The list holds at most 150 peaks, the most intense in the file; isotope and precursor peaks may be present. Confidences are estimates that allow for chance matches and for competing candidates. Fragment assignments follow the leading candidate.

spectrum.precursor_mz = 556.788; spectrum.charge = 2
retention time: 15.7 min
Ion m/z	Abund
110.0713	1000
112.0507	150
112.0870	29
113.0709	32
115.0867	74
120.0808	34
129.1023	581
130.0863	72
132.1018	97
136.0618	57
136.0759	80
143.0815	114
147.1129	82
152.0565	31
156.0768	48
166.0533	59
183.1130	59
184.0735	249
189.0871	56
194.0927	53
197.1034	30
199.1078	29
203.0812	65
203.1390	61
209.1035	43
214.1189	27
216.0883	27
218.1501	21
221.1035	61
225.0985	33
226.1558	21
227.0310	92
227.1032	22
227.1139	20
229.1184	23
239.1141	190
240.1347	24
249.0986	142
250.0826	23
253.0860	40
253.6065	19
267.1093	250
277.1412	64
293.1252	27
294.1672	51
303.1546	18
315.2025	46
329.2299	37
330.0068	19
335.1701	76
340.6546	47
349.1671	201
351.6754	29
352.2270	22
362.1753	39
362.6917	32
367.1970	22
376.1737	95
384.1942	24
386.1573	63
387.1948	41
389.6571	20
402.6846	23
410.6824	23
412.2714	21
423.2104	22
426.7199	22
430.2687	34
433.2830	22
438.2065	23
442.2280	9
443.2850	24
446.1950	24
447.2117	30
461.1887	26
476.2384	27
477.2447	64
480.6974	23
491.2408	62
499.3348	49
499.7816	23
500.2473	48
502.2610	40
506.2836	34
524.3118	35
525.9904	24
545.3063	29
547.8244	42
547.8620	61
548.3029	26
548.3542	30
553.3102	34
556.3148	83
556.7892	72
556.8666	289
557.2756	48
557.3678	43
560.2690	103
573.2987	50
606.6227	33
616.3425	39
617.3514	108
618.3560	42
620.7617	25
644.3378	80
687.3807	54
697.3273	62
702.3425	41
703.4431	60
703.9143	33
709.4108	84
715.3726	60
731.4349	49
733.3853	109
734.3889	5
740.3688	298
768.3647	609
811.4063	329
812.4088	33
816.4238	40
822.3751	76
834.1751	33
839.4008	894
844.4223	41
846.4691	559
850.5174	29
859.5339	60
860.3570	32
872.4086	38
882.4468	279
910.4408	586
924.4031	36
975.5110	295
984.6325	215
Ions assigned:
| m/z | ion |
|---|---|
| 132.1018 | y1 |
| 203.1390 | y2 |
| 553.3102 | y6 |
| 709.4108 | y7 |
| 846.4691 | y8 |
| 975.5110 | y9 |
| 267.1093 | b2 |
| 560.2690 | b4 |
| 697.3273 | b5 |
| 349.1671 | b5++ |
| 768.3647 | b6 |
| 839.4008 | b7 |
| 910.4408 | b8 |
| 491.2408 | b9++ |
| 249.0986 | b2-H2O |
| 386.1573 | b3-H2O |
| 340.6546 | b5-NH3++ |
| 822.3751 | b7-NH3 |
| 447.2117 | b8-NH3++ |
| 239.1141 | a2 |
| 376.1737 | a3 |
| 740.3688 | a6 |
| 811.4063 | a7 |
| 882.4468 | a8 |
| 556.7892 | p++ |
| 115.0867 | internal AA-CO |
| 143.0815 | internal AA |
| 209.1035 | internal HA |
| 214.1189 | internal AAA |
| 294.1672 | internal HR |
| 423.2104 | internal EHR |
| 502.2610 | internal HRHA |
| 110.0713 | imm(H) |
| 112.0870 | imm(R-NH3) |
| 812.4088 | a7 isotope |
Ranking:
1. HEHRHAAAAL | 0.99
Backbone bonds with an ion: 9 of 9; Protein match: Cytotoxic granule associated RNA binding protein TIA1 (TIA1, P31483); Location: 54-63; Taxon: Homo sapiens; Observed mass: 1111.561 Da

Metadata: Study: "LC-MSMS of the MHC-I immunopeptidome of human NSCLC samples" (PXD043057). Sample species: Homo sapiens. Conditions of this sample: material: lung tumor tissue; clinical group: non-small cell lung carcinoma; extract: MHC class I immunoprecipitation (W6/32), eluted peptides. Protease digestion: not performed. MS/MS acquired on orbitrap.